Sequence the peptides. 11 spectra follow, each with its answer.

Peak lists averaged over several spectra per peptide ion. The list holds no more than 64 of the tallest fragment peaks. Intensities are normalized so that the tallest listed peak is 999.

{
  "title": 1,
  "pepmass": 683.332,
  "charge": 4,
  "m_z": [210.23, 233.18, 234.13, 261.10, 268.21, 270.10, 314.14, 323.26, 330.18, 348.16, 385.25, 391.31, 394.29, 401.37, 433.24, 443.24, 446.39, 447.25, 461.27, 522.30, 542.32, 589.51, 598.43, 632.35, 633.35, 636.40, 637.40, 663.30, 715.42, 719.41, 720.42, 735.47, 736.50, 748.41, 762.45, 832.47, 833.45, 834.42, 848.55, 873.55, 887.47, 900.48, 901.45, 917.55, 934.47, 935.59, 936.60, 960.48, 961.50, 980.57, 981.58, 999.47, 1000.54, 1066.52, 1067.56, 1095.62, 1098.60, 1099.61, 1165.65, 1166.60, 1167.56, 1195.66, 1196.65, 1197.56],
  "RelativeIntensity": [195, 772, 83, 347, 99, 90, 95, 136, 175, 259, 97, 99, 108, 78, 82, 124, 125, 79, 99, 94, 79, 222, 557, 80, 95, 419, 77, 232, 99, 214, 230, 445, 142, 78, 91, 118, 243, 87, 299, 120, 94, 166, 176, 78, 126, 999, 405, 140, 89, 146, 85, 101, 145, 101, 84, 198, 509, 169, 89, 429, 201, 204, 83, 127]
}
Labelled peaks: y4++ = 268.21 | y6 +GA = 663.30 | y7 +V = 762.45 | y9 +PT = 960.48 | b8 = 935.59 | b9 +M = 1066.52 | b10 +M = 1197.56 | b16++ = 934.47 | b20++ = 1098.60 | b8-H2O = 917.55 | b8 isotope = 936.60 | y9 isotope = 961.50 | b9 isotope = 1067.56
Proposed sequence: LVNNHLDEMMPVIYTPTVGAAC[Carbamidomethyl]ER
Probability: 90%
Backbone bonds with an ion: 8 of 23
Protein match: NAD-dependent malic enzyme (maeA, P26616)

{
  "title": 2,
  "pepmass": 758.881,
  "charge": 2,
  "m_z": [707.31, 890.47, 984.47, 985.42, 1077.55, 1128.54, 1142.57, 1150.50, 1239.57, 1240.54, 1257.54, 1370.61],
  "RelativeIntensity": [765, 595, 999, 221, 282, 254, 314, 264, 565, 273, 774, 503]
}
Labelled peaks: y10 = 1150.50 | b7 = 707.31 | b9 +YN = 984.47 | b11 +WS = 1257.54 | b12 +L = 1370.61 | b11-H2O = 1239.57 | b9 isotope = 985.42
Proposed sequence: Q[Gln->pyro-Glu]VRPGADYNWSLK
Probability: 90%
Backbone bonds with an ion: 5 of 12
Protein match: Lipoyl synthase (lipA, P60716)

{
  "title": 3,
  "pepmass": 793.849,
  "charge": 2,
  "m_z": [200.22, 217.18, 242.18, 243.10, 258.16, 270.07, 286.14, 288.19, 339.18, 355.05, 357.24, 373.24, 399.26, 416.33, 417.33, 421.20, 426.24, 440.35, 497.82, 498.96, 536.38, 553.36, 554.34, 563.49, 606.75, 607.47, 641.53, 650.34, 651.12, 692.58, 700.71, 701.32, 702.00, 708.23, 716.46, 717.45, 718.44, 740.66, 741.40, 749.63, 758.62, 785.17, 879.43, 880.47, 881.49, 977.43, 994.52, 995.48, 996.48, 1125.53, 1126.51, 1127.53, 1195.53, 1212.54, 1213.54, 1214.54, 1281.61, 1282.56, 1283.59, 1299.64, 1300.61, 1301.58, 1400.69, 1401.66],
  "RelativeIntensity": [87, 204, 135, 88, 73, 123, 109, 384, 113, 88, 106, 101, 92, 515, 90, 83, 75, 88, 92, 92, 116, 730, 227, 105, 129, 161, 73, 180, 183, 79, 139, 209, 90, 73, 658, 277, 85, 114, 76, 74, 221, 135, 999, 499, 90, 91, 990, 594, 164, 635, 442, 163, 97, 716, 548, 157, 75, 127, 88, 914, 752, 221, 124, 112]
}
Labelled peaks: y3 +QLR = 416.33 | y4 +H = 553.36 | y5 +Y = 716.46 | y6 +Y = 879.43 | y6++ = 440.35 | y7 +D = 994.52 | y7++ = 497.82 | y8 +M = 1125.53 | y8++ = 563.49 | y9 +S = 1212.54 | y9++ = 606.75 | y10 +S = 1299.64 | y11 +T = 1400.69 | y12++ +N[Deamidated] = 758.62 | b7 = 708.23 | y3-NH3 = 399.26 | y4-NH3 = 536.38 | y9-NH3 = 1195.53 | y12-H2O++ = 749.63 | b3-H2O = 270.07 | b4-H2O = 357.24 | b3 or y2 = 288.19 | y10++ or b11++ = 650.34 | b11-NH3 or y10-NH3 = 1282.56 | parent-H2O++ = 785.17 | y3 isotope = 417.33 | y4 isotope = 554.34 | y5 isotope = 717.45 | y6 isotope = 880.47 | y7 isotope = 995.48 | y8 isotope = 1126.51 | y9 isotope = 1213.54 | y10 isotope = 1300.61 | y11 isotope = 1401.66
Proposed sequence: AN[Deamidated]TSSMDYYHQLR
Probability: 99%
Backbone bonds with an ion: 10 of 12
Protein match: Bifunctional aspartokinase/homoserine dehydrogenase 1 (thrA, P00561)

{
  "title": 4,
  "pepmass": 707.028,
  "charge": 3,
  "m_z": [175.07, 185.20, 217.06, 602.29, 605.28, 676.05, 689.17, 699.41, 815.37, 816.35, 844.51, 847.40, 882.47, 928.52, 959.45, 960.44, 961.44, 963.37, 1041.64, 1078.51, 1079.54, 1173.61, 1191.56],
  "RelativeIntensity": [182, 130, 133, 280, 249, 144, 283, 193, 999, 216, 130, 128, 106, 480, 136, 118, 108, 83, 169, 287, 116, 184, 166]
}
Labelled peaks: y1 +R = 175.07 | y4 +YTY = 602.29 | y6 +VN = 815.37 | y7 +L = 928.52 | y8 +L = 1041.64 | b8 = 699.41 | b10 +YT = 963.37 | b11 +D = 1078.51 | b12 +L = 1191.56 | b12-H2O = 1173.61 | b17-H2O++ = 882.47 | y6 isotope = 816.35 | b11 isotope = 1079.54
Proposed sequence: LGTTTPAGYTDLLVNYTYR
Probability: 90%
Backbone bonds with an ion: 7 of 18
Protein match: Maltose/maltodextrin transport system permease protein MalF (malF, P02916)

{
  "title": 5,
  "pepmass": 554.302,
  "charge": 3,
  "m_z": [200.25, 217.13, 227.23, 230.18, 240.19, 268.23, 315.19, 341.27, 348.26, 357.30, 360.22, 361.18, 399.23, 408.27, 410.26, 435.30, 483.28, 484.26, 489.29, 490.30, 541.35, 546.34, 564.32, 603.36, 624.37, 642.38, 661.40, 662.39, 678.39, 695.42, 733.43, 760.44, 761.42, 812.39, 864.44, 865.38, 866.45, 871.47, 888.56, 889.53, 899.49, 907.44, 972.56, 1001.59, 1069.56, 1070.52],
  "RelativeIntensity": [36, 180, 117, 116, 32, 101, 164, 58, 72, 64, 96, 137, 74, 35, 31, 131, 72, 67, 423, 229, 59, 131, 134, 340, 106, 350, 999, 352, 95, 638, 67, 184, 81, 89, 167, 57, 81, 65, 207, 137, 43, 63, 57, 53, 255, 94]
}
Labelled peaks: y3 +LFR = 435.30 | y4 +E = 564.32 | y5 +P = 661.40 | y6 +V = 760.44 | y7 +Q = 888.56 | y8 +I = 1001.59 | b2 +DT = 217.13 | y4-H2O = 546.34 | y7-NH3 = 871.47 | b4-H2O = 399.23 | b6-H2O = 541.35 | b7-H2O = 642.38 | y5 isotope = 662.39 | y6 isotope = 761.42 | y7 isotope = 889.53
Proposed sequence: DTSLAATIQVPELFR
Probability: 99%
Backbone bonds with an ion: 7 of 14
Protein match: L-cystine transport system permease protein TcyL (tcyL, P0AFT2)

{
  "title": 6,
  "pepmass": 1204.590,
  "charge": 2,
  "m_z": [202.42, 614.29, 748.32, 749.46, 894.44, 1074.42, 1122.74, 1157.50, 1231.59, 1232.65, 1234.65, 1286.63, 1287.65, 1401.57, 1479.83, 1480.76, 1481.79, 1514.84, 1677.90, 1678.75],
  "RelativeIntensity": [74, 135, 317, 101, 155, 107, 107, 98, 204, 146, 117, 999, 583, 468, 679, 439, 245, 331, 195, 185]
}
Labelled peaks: y8 = 748.32 | y11 +VNI = 1074.42 | y13 +PD = 1286.63 | y14 +D = 1401.57 | y15 +I = 1514.84 | y16 +Y = 1677.90 | b9 = 894.44 | b11 +ID = 1122.74 | b7-H2O = 614.29 | y8 isotope = 749.46 | y13 isotope = 1287.65 | y16 isotope = 1678.75
Proposed sequence: PTFSAGAVYIDPDVNISGTSPSGR
Probability: 90%
Backbone bonds with an ion: 6 of 23
Protein match: Long-chain fatty acid transport protein (fadL, P10384)

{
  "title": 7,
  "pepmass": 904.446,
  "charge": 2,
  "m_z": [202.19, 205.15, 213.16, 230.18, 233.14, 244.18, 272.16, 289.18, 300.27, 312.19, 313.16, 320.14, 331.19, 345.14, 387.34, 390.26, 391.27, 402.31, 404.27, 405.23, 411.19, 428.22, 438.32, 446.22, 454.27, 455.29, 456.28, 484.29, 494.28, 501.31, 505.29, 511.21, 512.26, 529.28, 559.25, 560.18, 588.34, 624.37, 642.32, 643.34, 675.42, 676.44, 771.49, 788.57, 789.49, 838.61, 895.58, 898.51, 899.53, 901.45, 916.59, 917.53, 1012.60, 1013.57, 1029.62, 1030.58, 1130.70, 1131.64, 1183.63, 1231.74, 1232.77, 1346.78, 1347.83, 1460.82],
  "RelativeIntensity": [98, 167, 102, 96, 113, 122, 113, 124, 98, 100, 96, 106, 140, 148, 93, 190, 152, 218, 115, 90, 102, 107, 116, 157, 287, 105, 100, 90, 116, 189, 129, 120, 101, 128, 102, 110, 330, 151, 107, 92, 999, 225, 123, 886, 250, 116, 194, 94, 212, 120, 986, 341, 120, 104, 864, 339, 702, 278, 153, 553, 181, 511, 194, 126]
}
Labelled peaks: y2 +NR = 289.18 | y3 +L = 402.31 | y4 +V = 501.31 | y5 +S = 588.34 | y6 +S = 675.42 | y8 +QL = 916.59 | y9 +L = 1029.62 | y10 +T = 1130.70 | y11 +T = 1231.74 | y12 +D = 1346.78 | y13 +N = 1460.82 | b2 +MT = 233.14 | y2-NH3 = 272.16 | y4-NH3 = 484.29 | y7-NH3 = 771.49 | y8-H2O = 898.51 | y8-NH3 = 899.53 | y9-NH3 = 1012.60 | b3-NH3 = 331.19 | b5-H2O = 559.25 | b5-NH3 = 560.18 | a2 = 205.15 | a3 = 320.14 | y7 or y14++ = 788.57 | parent-H2O++ = 895.58 | y6 isotope = 676.44 | y8 isotope = 917.53 | y9 isotope = 1030.58 | y10 isotope = 1131.64 | y11 isotope = 1232.77 | y12 isotope = 1347.83
Proposed sequence: MTN[Deamidated]NDTTLQLSSVLNR
Probability: 90%
Not ruled out: MTNN[Deamidated]DTTLQLSSVLNR - 10%
Same sequence; the site is what is uncertain.
Backbone bonds with an ion: 12 of 15
Protein match: Nitrogen regulatory protein (ptsN, P69829)

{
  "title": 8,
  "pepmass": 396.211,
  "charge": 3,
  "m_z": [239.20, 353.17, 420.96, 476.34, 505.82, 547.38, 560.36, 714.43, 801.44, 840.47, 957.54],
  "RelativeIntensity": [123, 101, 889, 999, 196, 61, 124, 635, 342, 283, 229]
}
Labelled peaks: y4 = 476.34 | y6 +HT = 714.43 | y7 +S = 801.44 | y9 +VG = 957.54 | y5-NH3 = 560.36 | y8-H2O = 840.47 | y8-H2O++ = 420.96 | y10-H2O++ = 505.82
Proposed sequence: ASAVGSHTTLSR
Probability: 90%
Backbone bonds with an ion: 4 of 11
Protein match: Copper-exporting P-type ATPase (copA, Q59385)

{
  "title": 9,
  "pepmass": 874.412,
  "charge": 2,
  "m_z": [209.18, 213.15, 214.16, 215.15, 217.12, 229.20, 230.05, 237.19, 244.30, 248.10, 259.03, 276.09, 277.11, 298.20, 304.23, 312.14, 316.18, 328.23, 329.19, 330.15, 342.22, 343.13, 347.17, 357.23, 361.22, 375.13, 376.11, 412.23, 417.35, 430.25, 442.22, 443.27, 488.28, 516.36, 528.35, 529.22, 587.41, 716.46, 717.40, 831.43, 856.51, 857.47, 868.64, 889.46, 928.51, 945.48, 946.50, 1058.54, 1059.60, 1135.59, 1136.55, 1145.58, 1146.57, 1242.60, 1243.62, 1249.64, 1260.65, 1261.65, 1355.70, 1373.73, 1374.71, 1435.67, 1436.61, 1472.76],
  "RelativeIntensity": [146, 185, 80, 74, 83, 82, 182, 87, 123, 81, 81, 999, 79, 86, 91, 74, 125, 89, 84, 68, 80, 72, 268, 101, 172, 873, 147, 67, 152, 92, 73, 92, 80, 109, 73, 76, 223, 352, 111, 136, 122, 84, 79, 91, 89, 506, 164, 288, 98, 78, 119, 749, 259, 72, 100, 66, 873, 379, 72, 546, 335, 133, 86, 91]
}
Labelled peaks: y2 +ER = 304.23 | y3 +I = 417.35 | y4 +V = 516.36 | y5 +A = 587.41 | y6 +E = 716.46 | y7 +D = 831.43 | y8 +N = 945.48 | y9 +I = 1058.54 | y10 +S = 1145.58 | y11 +D = 1260.65 | y12 +L = 1373.73 | y13 +V = 1472.76 | b2 +C[Carbamidomethyl]D = 276.09 | b3 +V = 375.13 | b4 +L = 488.28 | y8-NH3 = 928.51 | y11-H2O = 1242.60 | y11-NH3 = 1243.62 | y12-H2O = 1355.70 | b2-NH3 = 259.03 | b3-H2O = 357.23 | a2 = 248.10 | a3 = 347.17 | a8 = 889.46 | b3 isotope = 376.11 | y6 isotope = 717.40 | y8 isotope = 946.50 | y9 isotope = 1059.60 | y10 isotope = 1146.57 | y11 isotope = 1261.65 | y12 isotope = 1374.71
Proposed sequence: C[Carbamidomethyl]DVLDSINDEAVIER
Probability: 99%
Backbone bonds with an ion: 12 of 14
Protein match: Serine hydroxymethyltransferase (glyA, P0A825)

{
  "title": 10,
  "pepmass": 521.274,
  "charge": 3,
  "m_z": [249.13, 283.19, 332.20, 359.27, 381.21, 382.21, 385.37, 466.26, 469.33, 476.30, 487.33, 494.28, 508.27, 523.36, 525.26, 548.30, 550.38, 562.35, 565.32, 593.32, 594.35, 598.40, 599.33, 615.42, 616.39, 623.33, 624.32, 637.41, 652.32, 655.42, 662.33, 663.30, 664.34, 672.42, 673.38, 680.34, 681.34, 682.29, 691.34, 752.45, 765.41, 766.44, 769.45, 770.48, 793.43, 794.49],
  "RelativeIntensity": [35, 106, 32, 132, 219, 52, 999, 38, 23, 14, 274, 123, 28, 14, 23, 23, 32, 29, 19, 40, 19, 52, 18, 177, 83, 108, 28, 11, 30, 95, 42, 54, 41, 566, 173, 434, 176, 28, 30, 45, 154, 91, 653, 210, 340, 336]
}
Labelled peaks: y3 +IAR = 359.27 | y4 +Q = 487.33 | y5 +Q = 615.42 | y6 +G = 672.42 | y7 +P = 769.45 | y7++ = 385.37 | b3 +DQH = 381.21 | b4 +L = 494.28 | b5 +E = 623.33 | b6 +G = 680.34 | b7 +L = 793.43 | y4-H2O = 469.33 | y5-NH3 = 598.40 | y6-NH3 = 655.42 | y7-NH3 = 752.45 | b6-H2O = 662.33 | b6-NH3 = 663.30 | b11-H2O++ = 593.32 | a6 = 652.32 | b3 isotope = 382.21 | y5-NH3 isotope = 599.33 | y5 isotope = 616.39 | b5 isotope = 624.32 | y6 isotope = 673.38 | b6 isotope = 681.34 | y7 isotope = 770.48
Proposed sequence: DQHLEGLPGQQIAR
Probability: 99%
Backbone bonds with an ion: 9 of 13
Protein match: High-affinity branched-chain amino acid transport ATP-binding protein LivG (livG, P0A9S7)

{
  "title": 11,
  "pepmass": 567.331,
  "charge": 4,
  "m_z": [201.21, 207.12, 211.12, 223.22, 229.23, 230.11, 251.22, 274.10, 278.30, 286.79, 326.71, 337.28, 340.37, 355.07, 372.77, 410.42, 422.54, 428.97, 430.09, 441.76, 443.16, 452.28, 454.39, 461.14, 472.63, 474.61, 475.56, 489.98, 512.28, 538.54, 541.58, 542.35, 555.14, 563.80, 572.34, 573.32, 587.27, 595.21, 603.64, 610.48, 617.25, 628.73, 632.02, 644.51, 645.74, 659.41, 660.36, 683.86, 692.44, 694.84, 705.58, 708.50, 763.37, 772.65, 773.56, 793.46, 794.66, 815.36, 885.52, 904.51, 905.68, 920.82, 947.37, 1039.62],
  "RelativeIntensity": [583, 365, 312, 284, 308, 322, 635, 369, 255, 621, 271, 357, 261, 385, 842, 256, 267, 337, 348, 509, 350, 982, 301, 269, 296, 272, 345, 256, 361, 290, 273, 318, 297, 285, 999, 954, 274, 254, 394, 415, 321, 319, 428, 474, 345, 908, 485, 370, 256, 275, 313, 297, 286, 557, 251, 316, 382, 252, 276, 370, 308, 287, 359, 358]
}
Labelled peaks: y4 = 475.56 | y5 +P = 572.34 | y6 +S = 659.41 | y7 +L = 772.65 | y8 +L = 885.52 | y13++ = 705.58 | b2 +HL = 251.22 | b6++ = 372.77 | a2 = 223.22 | y6 isotope = 660.36 | y7 isotope = 773.56
Proposed sequence: HLLQHDLSKPLVLLSPQATR
Probability: 90%
Backbone bonds with an ion: 8 of 19
Protein match: Bifunctional uridylyltransferase/uridylyl-removing enzyme (glnD, P27249)

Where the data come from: The sample was taken from Escherichia coli. How were the ions fragmented? By HCD. The fragment scans are low resolution (about ±0.5 m/z).